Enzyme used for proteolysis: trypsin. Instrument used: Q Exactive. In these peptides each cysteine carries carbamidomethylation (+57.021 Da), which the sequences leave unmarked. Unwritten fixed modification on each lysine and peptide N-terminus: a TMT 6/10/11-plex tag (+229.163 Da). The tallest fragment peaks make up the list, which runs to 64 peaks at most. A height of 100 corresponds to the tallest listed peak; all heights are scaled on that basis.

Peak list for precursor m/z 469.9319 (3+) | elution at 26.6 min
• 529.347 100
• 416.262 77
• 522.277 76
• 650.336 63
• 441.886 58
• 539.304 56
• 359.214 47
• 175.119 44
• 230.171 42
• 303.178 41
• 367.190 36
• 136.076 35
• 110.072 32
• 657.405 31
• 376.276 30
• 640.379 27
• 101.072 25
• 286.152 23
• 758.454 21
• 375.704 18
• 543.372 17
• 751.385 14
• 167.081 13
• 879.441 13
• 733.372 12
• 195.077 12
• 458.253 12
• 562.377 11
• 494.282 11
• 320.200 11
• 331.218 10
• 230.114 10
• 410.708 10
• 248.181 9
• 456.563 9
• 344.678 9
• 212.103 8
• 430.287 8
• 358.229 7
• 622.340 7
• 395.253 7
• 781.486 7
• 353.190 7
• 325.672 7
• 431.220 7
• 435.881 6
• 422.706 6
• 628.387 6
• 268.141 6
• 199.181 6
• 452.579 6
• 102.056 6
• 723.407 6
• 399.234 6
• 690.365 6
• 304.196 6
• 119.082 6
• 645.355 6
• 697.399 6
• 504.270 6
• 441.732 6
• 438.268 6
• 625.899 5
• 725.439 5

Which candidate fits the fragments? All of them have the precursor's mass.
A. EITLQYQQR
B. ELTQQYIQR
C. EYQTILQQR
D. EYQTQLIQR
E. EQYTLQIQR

It is D, EYQTQLIQR. Match counts for b and y ions: 3 for A, 4 for B, 8 for C, 11 for D and 8 for E.

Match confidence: 99%
Assignments: 101.072 -> immonium Q; 102.056 -> immonium E; 136.076 -> immonium Y; 175.119 -> y(1); 212.103 -> internal QT-18; 230.114 -> internal QT; 230.171 -> tag ion; 286.152 -> y(2)-17; 303.178 -> y(2); 331.218 -> a(1); 359.214 -> b(1); 399.234 -> y(3)-17; 416.262 -> y(3); 494.282 -> a(2); 504.270 -> b(2)-18; 522.277 -> b(2); 529.347 -> y(4); 622.340 -> a(3); 640.379 -> y(5)-17; 650.336 -> b(3); 657.405 -> y(5); 733.372 -> b(4)-18; 751.385 -> b(4); 758.454 -> y(6); 879.441 -> b(5)